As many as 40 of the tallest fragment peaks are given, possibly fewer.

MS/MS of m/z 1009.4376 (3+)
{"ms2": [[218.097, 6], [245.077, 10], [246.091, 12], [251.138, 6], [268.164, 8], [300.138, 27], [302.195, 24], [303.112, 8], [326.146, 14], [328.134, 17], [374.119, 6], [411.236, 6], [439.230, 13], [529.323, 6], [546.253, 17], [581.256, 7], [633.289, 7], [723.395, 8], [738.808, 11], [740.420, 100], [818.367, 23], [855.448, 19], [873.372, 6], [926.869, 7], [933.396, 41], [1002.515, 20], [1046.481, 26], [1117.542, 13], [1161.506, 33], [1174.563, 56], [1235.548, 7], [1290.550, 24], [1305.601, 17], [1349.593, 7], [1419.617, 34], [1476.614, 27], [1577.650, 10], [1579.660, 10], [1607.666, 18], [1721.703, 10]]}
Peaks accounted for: 302.195: y2; 529.323: y4; 740.420: y6; 855.448: y7; 1002.515: y8; 1117.542: y9; 1174.563: y10; 1305.601: y11; 268.164: b2; 546.253: b4; 633.289: b5; 818.367: b7; 933.396: b8; 1046.481: b9; 1161.506: b10; 581.256: b10++; 1290.550: b11; 1476.614: b13; 738.808: b13++; 1607.666: b14; 1721.703: b15; 926.869: b16++; 723.395: y6-NH3; 251.138: b2-NH3; 1579.660: a14; 218.097: internal MN-CO; 245.077: internal DE; 246.091: internal MN; 303.112: internal GMN; 326.146: internal PNN; 374.119: internal DEE; 439.230: internal PNNI
Proposed sequence: TR[Label:13C(6)15N(4)]YDSGQDLDEEGMNMGDFDPNNIFK[Label:13C(6)15N(2)], probability 0.99
Formula: C114[13C]12H186N28[15N]6O48S2
Calculated monoisotopic mass: 3025.2825 Da
Precursor mass error: +2.8 ppm
Intensity explained: 84%
Protein match: DnaJ homolog subfamily C member 7 (DNAJC7, Q99615)
Position in protein: 445-470
Organism: Homo sapiens
Measured neutral mass: 3025.291 Da
Order taken from the database: T1-R2, Y3-D4, G6-Q7, E12-G13, P21-N22, N23-I24, F25-K26

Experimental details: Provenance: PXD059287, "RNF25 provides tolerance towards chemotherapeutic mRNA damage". Organism of origin: Homo sapiens. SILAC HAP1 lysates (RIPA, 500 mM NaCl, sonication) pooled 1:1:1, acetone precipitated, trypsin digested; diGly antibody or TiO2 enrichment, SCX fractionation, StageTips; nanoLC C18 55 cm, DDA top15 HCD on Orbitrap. The proteins were cleaved with trypsin. Run on Q Exactive Plus, fragmented with HCD.